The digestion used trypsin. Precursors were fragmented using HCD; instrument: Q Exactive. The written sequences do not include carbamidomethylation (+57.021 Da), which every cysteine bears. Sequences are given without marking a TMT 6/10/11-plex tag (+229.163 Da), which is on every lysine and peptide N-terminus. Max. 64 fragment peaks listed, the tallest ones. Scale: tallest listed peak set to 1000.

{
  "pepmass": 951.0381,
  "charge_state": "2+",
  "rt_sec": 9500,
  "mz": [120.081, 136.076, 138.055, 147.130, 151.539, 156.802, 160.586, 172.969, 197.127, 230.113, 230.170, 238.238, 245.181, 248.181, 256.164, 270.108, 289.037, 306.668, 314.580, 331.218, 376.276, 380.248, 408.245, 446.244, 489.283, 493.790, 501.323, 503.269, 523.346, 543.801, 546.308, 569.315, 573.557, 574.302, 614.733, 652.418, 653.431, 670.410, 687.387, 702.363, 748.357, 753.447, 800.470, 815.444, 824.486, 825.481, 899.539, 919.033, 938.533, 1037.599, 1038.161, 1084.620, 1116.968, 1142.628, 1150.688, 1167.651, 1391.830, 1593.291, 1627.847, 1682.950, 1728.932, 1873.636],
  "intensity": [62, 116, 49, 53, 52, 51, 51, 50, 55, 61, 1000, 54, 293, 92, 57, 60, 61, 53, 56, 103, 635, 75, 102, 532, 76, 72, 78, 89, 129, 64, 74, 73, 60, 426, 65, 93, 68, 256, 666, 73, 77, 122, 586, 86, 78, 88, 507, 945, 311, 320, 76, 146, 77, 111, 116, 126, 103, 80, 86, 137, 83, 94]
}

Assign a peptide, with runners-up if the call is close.
TDGALLVNAM(+15.99)FFK - almost certain, 99%

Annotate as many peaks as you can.
m/z 376.28: y_1+
m/z 523.35: y_2+
m/z 670.41: y_3+
m/z 331.22: b_1+
m/z 446.24: b_2+
m/z 503.27: b_3+
m/z 574.30: b_4+
m/z 687.39: b_5+
m/z 800.47: b_6+
m/z 899.54: b_7+
m/z 1084.62: b_9+
m/z 753.45: y_4-CH4SO+
m/z 824.49: y_5-CH4SO+
m/z 938.53: y_6-CH4SO+
m/z 1037.60: y_7-CH4SO+
m/z 1150.69: y_8-CH4SO+
m/z 1391.83: y_11-CH4SO+
m/z 1167.65: b_10-CH4SO+
m/z 546.31: a_4+
m/z 919.03: precursor-CH4SO++
m/z 120.08: Imm-F
m/z 230.17: cleaved tag

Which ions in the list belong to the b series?
b1, b2, b3, b4, b5, b6, b7 and b9.